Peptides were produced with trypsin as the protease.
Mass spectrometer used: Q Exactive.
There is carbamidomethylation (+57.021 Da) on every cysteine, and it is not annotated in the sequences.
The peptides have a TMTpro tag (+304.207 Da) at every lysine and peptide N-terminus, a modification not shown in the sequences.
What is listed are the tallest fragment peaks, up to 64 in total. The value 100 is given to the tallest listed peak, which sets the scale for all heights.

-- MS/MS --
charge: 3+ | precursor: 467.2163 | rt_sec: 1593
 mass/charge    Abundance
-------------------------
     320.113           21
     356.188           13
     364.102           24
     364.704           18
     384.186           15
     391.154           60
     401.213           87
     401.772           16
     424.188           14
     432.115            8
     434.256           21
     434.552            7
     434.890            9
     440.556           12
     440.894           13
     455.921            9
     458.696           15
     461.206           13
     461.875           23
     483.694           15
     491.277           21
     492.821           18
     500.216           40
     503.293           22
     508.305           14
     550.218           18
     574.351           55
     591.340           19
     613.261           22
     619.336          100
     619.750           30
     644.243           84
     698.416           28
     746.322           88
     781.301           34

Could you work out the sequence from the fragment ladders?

The precursor appears at m/z 467.2163 with charge 3+; its neutral mass is 1398.627 Da.

y ions read from the C-terminal end; the starting point is water plus a proton (19.018):
y(n) 401.213: +382.195 = residues not identified by this step
y(n) 644.243: +243.030 = Y(+79.97)
y(n) 781.301: +137.058 = H
What is left from the last y ion to MH+: 618.33 = possibly Q + W, after taking off the terminal +304.21 (order not shown)

The b series goes from the N-terminus, and its starting value is a proton (1.007):
b1 434.256: +433.249 = E with the terminal +304.21
b2 491.277: +57.021 = G
b3 619.336: +128.059 = Q

What the steps support is EGQHY[Phospho][gap 382.195]; they leave the rest open.

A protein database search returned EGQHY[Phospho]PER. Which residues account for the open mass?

PER accounts for the 382.195 gap (calc. 382.196).
Its calculated mass is 1398.625 Da, and the precursor gives 1398.627.

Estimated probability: 0.99
Matched peaks: {"b3": 619.336, "y3": 401.213, "y4": 644.243, "y5²⁺": 391.154, "b5²⁺": 500.216, "y5": 781.301, "b7²⁺": 613.261, "b2": 491.277, "b1": 434.256, "a3": 591.340, "y3-NH3": 384.186, "y7²⁺": 483.694, "precursor-H3PO4³⁺ M+1": 434.890, "precursor-H3PO4³⁺": 434.552}